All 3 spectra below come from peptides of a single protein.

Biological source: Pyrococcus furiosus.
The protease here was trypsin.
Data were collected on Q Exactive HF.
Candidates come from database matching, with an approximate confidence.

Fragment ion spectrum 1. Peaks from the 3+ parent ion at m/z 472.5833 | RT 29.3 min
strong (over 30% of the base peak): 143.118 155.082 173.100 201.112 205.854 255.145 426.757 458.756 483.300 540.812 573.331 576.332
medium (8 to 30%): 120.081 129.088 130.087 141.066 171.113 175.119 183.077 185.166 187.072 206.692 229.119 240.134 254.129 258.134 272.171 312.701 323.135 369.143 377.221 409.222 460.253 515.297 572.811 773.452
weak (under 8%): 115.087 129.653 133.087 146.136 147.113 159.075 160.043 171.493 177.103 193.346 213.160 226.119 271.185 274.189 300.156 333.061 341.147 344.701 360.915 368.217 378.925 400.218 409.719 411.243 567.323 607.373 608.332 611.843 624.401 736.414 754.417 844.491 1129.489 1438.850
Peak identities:
175.12: y1
272.17: y2
271.19: y4^2+
344.70: y5^2+
409.22: y6^2+
458.76: y7^2+
515.30: y8^2+
572.81: y9^2+
608.33: y10^2+
255.15: y2-NH3
411.24: y3-NH3
312.70: y5-CH4SO^2+
377.22: y6-CH4SO^2+
400.22: y6-H2O^2+
426.76: y7-CH4SO^2+
483.30: y8-CH4SO^2+
540.81: y9-CH4SO^2+
576.33: y10-CH4SO^2+
183.08: b2-H2O
369.14: b4-H2O
300.16: internal ADI
Peptide matches:
1. EAADIVEM(ox)IRPR, very strong

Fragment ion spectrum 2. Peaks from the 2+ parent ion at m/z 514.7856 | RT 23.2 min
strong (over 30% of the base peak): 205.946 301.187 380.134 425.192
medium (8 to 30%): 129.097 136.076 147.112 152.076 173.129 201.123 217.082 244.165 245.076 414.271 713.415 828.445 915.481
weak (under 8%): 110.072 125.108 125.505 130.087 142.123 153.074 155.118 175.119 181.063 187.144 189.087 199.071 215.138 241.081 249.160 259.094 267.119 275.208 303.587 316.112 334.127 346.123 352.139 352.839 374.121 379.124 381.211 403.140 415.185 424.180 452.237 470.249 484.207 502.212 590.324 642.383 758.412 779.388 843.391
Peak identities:
147.11: y1
244.17: y2
301.19: y3
414.27: y4
642.38: y6
713.42: y7
828.45: y8
915.48: y9
201.12: b2
130.09: y1-NH3
173.13: a2
316.11: internal DAE
415.19: internal DAEV
Peptide matches:
1. LSDAEVIGPK, very strong

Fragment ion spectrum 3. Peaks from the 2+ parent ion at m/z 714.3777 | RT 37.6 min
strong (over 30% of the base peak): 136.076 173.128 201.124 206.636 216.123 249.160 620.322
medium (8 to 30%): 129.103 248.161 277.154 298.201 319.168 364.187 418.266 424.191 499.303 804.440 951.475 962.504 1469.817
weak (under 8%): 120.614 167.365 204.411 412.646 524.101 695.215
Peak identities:
248.16: y2
418.27: y4
620.32: y6
804.44: y8
951.48: y9
201.12: b2
364.19: b3
129.10: y1-H2O
173.13: a2
249.16: internal YL-CO
277.15: internal YL
424.19: internal YLM(ox)
136.08: Y immonium
Peptide matches:
1. TVYLM(ox)AISDGLTK, very strong

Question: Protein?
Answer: UPF0173 protein PF0020 (PF0020, P81414).

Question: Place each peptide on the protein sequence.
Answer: LSDAEVIGPK (58-67), TVYLMAISDGLTK (68-80), EAADIVEMIRPR (157-168).

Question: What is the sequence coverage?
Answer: Sequence coverage: 35/210 residues, 17%.